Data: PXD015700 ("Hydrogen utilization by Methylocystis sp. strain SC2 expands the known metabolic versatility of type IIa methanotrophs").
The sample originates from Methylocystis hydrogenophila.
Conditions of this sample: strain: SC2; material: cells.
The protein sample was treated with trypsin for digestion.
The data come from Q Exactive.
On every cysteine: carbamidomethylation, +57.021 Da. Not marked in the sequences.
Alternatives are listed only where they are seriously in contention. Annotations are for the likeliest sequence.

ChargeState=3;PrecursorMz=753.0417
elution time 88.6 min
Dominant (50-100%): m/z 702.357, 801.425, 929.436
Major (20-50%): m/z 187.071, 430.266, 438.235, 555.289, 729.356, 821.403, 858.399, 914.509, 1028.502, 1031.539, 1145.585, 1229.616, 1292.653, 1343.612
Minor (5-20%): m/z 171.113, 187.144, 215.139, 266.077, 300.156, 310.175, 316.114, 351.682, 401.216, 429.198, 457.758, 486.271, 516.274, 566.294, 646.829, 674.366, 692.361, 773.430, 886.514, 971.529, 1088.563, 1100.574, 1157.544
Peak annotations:
310.175,y2 +YK
438.235,y4 +GA
566.294,y5 +Q
729.356,y6 +Y
858.399,y7 +E
929.436,y8 +A
1028.502,y9 +V
1157.544,y10 +E
1343.612,y12 +GE
555.289,b5
702.357,b6 +F
351.682,b6^2
801.425,b7 +V
401.216,b7^2
914.509,b8 +I
457.758,b8^2
971.529,b9 +G
486.271,b9^2
1100.574,b10 +E
1229.616,b11 +E
674.366,a6
773.430,a7
886.514,a8
171.113,int. IG
187.071,int. GE
300.156,int. IGE
316.114,int. GEE
429.198,int. IGEE
Candidates, best first:
  RDPSVFVIGEEVAEYQGAYK, probability 0.99
Modifications: none; Molecular formula: C102H153N25O33; Precursor mass error: -1.3 ppm; Backbone bonds with an ion: 13 of 19; From protein: Pyruvate dehydrogenase E1 component subunit beta (EHO51_06450, A0A3G8M6G8); Precursor neutral mass: 2256.103 Da; Order not shown by the fragments: R1-V5, G17-A18, Y19-K20